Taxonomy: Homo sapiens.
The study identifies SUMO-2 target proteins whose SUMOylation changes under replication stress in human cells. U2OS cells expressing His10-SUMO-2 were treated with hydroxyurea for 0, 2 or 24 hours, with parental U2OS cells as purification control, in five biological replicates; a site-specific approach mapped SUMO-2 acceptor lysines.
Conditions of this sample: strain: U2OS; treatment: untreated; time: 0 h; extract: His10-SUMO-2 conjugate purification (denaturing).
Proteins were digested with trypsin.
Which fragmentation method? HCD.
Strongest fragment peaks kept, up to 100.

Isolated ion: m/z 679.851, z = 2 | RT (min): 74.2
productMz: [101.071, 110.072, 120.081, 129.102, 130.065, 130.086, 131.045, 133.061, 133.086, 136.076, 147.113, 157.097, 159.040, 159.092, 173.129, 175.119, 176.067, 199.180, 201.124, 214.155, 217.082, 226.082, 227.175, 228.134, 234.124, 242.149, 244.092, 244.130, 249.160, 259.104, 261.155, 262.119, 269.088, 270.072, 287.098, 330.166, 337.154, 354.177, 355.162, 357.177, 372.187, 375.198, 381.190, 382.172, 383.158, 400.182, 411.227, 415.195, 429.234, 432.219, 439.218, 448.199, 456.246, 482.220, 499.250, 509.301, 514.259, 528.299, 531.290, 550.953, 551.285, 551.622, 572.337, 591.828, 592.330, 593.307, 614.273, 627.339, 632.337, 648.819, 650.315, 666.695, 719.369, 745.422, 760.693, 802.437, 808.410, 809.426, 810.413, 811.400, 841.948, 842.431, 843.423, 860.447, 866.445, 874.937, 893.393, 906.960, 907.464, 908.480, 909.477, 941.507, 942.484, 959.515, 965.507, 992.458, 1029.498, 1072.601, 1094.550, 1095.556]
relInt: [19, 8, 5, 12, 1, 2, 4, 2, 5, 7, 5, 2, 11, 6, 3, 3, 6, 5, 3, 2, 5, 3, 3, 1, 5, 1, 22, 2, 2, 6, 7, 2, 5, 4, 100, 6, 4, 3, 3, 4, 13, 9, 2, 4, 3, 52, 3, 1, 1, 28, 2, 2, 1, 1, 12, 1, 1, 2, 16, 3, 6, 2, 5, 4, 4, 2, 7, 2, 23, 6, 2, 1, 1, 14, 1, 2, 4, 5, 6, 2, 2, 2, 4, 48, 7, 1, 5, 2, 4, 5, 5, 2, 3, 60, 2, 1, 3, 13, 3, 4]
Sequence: (+43.01)-DQIVDLTVGNNK
Est. probability: 99%
Mods: carbamylation on the N-terminus; Molecular formula: C56H95N17O22; Calculated monoisotopic mass: 1357.6838 Da; Protein match: Keratin, type I cytoskeletal 9 (KRT9, P35527); Residues: 213-224; Organism: Homo sapiens; Observed mass: 1357.687 Da; Order taken from the database: none
Peak labels: 101.071 = immonium Q, 129.102 = y1-H2O, 130.086 = y1-NH3, 131.045 = a1, 147.113 = y1, 157.097 = internal VG, 159.040 = b1, 173.129 = internal TV-CO, 201.124 = internal TV, 214.155 = internal QI-CO, 242.149 = internal QI, 244.130 = y2-NH3, 259.104 = a2, 261.155 = y2, 269.088 = b2-H2O, 270.072 = b2-NH3, 287.098 = b2, 330.166 = internal DLT, 372.187 = a3, 375.198 = y3, 382.172 = b3-H2O, 383.158 = b3-NH3, 400.182 = b3, 415.195 = y4-NH3, 429.234 = internal VDLT, 432.219 = y4, 456.246 = internal QIVD, 482.220 = b4-NH3, 499.250 = b4, 514.259 = y5-NH3, 531.290 = y5, 591.828 = y11-H2O 2+, 592.330 = y11-H2O 2+ 13C, 614.273 = b5, 632.337 = y6, 745.422 = y7, 842.431 = y8-H2O, 843.423 = y8-NH3, 860.447 = y8, 941.507 = y9-H2O, 942.484 = y9-NH3, 959.515 = y9, 1072.601 = y10